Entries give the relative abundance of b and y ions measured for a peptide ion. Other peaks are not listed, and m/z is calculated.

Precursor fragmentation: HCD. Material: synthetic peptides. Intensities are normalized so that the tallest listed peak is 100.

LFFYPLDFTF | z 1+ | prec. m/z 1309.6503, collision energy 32
166.086 | 2 <y1>;
261.160 | 100 <b2>;
267.134 | 12 <y2>;
408.228 | 39 <b3>;
414.202 | 3 <y3>;
571.292 | 3 <b4>;
642.313 | 1 <y5>;
668.344 | 2 <b5>;
739.366 | 31 <y6>;
781.428 | 1 <b6>;
902.429 | 7 <y7>

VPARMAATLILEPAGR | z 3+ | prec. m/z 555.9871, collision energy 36
175.119 | 12 <y1>;
197.128 | 3 <b2>;
200.619 | 8 <y4²⁺>;
232.140 | 5 <y2>;
303.178 | 7 <y3>;
313.676 | 1 <b6²⁺>;
349.194 | 1 <b7²⁺>;
399.718 | 3 <b8²⁺>;
400.230 | 100 <y4>;
424.267 | 3 <b4>;
456.260 | 3 <b9²⁺>;
529.273 | 38 <y5>;
626.344 | 3 <b6>;
642.357 | 69 <y6>;
697.381 | 10 <b7>;
735.417 | 1 <y14²⁺>;
755.441 | 26 <y7>;
783.943 | 6 <y15²⁺>;
798.429 | 33 <b8>;
868.525 | 6 <y8>;
911.513 | 52 <b9>;
1024.597 | 16 <b10>

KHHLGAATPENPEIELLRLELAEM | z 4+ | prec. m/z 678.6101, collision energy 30
150.058 | 100 <y1>;
266.161 | 6 <b2>;
279.101 | 20 <y2>;
348.186 | 2 <b10³⁺>;
350.138 | 32 <y3>;
403.220 | 4 <b3>;
408.727 | 19 <b8²⁺>;
461.565 | 4 <b13³⁺>;
463.222 | 11 <y4>;
499.260 | 2 <b14³⁺>;
516.304 | 8 <b4>;
521.775 | 19 <b10²⁺>;
573.326 | 4 <b5>;
578.797 | 89 <b11²⁺>;
627.323 | 9 <b12²⁺>;
644.363 | 7 <b6>;
669.697 | 11 <b18³⁺>;
691.844 | 66 <b13²⁺>;
707.392 | 8 <b19³⁺>;
715.400 | 5 <b7>;
748.386 | 29 <b14²⁺>;
750.406 | 57 <b20³⁺>;
788.101 | 16 <b21³⁺>;
811.780 | 6 <b22³⁺>;
812.908 | 28 <b15²⁺>;
816.448 | 28 <b8>;
861.450 | 9 <y7>;
869.450 | 13 <b16²⁺>;
948.493 | 6 <y16²⁺>;
974.534 | 6 <y8>;
1042.543 | 13 <b10>;
1060.584 | 5 <b19²⁺>;
1125.105 | 35 <b20²⁺>;
1156.586 | 19 <b11>;
1181.647 | 14 <b21²⁺>;
1216.661 | 5 <y10>;
1217.166 | 7 <b22²⁺>